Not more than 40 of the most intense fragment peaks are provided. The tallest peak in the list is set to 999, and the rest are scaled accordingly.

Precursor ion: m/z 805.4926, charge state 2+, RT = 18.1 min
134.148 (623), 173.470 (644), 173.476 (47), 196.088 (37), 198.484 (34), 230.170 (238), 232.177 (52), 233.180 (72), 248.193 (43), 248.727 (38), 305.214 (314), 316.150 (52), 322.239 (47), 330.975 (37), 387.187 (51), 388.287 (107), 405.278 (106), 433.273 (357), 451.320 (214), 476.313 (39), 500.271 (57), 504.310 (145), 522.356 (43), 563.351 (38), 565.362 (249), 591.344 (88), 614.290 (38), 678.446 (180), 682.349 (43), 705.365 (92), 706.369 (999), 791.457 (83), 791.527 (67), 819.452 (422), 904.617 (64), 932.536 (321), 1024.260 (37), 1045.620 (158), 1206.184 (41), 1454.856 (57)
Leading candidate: (+304.21)-QASDILINK(+304.21)
Match probability: 99%
Molecular formula: C57[13C]14H124N18[15N]2O21 | Theoretical neutral mass: 1608.9660 Da | Mass error: +2.9 ppm | Bond coverage: 8 of 8 | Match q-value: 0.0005 | Protein's organism: Saccharomyces cerevisiae | Observed mass: 1608.971 Da | Residues the ladder does not order: none
Matched peaks:
134.148 623 n/a
173.470 644 n/a
173.476 47 n/a
196.088 37 n/a
198.484 34 n/a
230.170 238 n/a
232.177 52 n/a
233.180 72 n/a
248.193 43 n/a
248.727 38 n/a
305.214 314 whole tag
316.150 52 internal-SDI
322.239 47 n/a
330.975 37 n/a
387.187 51 internal-ASDI
388.287 107 n/a
405.278 106 a_1
433.273 357 b_1
451.320 214 y_1
476.313 39 a_2
500.271 57 n/a
504.310 145 b_2
522.356 43 n/a
563.351 38 a_3
565.362 249 y_2
591.344 88 b_3
614.290 38 n/a
678.446 180 y_3
682.349 43 n/a
705.365 92 n/a
706.369 999 b_4
791.457 83 a_5
791.527 67 y_4
819.452 422 b_5
904.617 64 y_5
932.536 321 b_6
1024.260 37 n/a
1045.620 158 b_7
1206.184 41 n/a
1454.856 57 n/a

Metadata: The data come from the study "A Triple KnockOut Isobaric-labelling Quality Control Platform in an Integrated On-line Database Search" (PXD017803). organism=Saccharomyces cerevisiae. Yeast digests labelled with TMTpro following the SL-TMT protocol; analysed on Orbitrap Fusion/Fusion Lumos by real-time search SPS-MS3 or high-resolution MS2. Protease for the digest: trypsin. The experiment used HCD for fragmentation.